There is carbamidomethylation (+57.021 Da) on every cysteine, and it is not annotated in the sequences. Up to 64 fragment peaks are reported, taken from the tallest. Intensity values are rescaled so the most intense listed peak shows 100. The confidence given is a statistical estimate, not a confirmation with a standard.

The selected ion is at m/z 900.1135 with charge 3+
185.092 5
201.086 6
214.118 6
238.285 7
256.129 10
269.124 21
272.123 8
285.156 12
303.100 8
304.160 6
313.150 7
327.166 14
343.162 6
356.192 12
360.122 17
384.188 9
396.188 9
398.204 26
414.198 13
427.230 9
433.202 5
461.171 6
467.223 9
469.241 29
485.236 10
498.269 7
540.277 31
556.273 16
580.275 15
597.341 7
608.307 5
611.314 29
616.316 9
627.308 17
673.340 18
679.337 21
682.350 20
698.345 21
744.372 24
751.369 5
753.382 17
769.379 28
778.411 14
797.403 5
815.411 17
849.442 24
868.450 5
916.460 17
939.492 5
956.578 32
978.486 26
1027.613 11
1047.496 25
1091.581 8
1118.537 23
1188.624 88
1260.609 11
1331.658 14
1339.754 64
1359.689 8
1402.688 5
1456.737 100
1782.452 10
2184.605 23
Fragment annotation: y2 +ER = 304.160 | y3 +E = 433.202 | y4 +F = 580.275 | y5 +V = 679.337 | y6 +V = 778.411 | y7 +A = 849.442 | y8 +E = 978.486 | y9 +L = 1091.581 | y10 +P = 1188.624 | y12 +GN = 1359.689 | y13 +P = 1456.737 | b2 +EA = 201.086 | b3 +A = 272.123 | b4 +A = 343.162 | b5 +A = 414.198 | b6 +A = 485.236 | b7 +A = 556.273 | b8 +A = 627.308 | b9 +A = 698.345 | b10 +A = 769.379 | b11 +V = 868.450 | b12 +A = 939.492 | b5-H2O = 396.188 | b6-H2O = 467.223 | b10-H2O = 751.369 | internal AAA = 214.118 | internal PGN = 269.124 | internal AAAA = 285.156
Proposed peptides:
1. EAAAAAAAAAVASSEPGNPLEAVVFEER [99%]
Mods: none; Precursor error: -2.2 ppm; Intensity explained: 47%; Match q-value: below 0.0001; Observed mass: 2697.319 Da; Order not shown by the fragments: E1-A2, S13-E15, G17-N18, E27-R28

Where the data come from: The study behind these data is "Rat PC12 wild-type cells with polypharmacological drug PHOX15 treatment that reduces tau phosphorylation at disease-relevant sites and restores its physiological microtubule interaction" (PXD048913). Taxonomy: Rattus norvegicus. The enzyme used for digestion was trypsin. The peptides were measured on Q Exactive.